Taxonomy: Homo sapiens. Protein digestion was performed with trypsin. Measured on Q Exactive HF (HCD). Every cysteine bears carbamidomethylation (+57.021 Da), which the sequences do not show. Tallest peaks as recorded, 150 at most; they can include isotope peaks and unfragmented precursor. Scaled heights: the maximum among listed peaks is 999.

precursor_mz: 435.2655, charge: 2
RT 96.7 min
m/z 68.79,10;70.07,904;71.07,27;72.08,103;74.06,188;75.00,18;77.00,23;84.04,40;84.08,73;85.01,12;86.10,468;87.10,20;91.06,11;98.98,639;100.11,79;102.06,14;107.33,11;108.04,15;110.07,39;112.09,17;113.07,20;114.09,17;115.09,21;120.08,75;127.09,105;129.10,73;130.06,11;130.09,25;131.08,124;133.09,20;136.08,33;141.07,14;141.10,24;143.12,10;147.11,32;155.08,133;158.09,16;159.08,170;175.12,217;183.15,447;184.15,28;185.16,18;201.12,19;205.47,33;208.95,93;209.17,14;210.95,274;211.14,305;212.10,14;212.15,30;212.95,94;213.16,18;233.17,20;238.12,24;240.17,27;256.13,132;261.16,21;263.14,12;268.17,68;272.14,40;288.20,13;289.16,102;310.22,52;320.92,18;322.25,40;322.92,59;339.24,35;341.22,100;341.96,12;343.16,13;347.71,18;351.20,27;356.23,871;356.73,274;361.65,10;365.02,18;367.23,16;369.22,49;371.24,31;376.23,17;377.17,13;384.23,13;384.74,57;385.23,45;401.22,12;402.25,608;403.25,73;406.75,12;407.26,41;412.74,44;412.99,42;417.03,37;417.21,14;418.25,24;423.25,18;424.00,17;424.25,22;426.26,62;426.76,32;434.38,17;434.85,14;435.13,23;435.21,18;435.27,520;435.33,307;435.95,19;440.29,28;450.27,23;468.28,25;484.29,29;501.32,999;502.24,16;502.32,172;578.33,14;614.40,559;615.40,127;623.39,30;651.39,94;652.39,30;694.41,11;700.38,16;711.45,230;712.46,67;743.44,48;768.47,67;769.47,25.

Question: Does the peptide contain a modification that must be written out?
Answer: Modifications to report: none.

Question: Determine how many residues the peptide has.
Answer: It contains 8 residues.

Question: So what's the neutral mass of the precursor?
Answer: 868.516 Da, where the mass equals 2 times (m/z − 1.00728).

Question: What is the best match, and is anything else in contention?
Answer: TGPLVLNR (confidence 0.99)

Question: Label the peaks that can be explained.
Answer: 70.07 imm(P), 71.07 imm(P) M+1, 72.08 imm(V), 74.06 a1, 86.10 imm(L/I), 87.10 imm(L/I) M+1, 112.09 imm(R-NH3), 127.09 internal GP-CO, 131.08 a2, 141.07 b2-H2O, 155.08 internal GP, 158.09 y1-NH3, 159.08 b2, 175.12 y1, 183.15 internal PL-CO, 184.15 internal PL-CO M+1, 185.16 internal LV-CO, 211.14 internal PL, 212.15 internal PL M+1, 213.16 internal LV, 238.12 b3-H2O, 256.13 b3, 268.17 internal GPL, 272.14 y2-NH3, 289.16 y2, 310.22 internal PLV, 341.22 a4, 347.71 y6-NH3²⁺, 351.20 b4-H2O, 356.23 y6²⁺, 356.73 y6²⁺ M+1, 367.23 internal GPLV, 369.22 b4, 376.23 y7-NH3²⁺, 384.23 y3-H2O, 384.74 y7²⁺, 402.25 y3, 403.25 y3 M+1, 426.26 p-H2O²⁺, 426.76 p-H2O²⁺ M+1, 440.29 a5, 450.27 b5-H2O, 468.28 b5, 484.29 y4-NH3, 501.32 y4, 502.32 y4 M+1, 614.40 y5, 615.40 y5 M+1, 711.45 y6, 712.46 y6 M+1, 768.47 y7, 769.47 y7 M+1

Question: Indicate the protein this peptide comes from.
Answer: Large ribosomal subunit protein eL6 (RPL6, Q02878), residues 176 to 183.

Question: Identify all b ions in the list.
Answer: b2, b3, b4 and b5.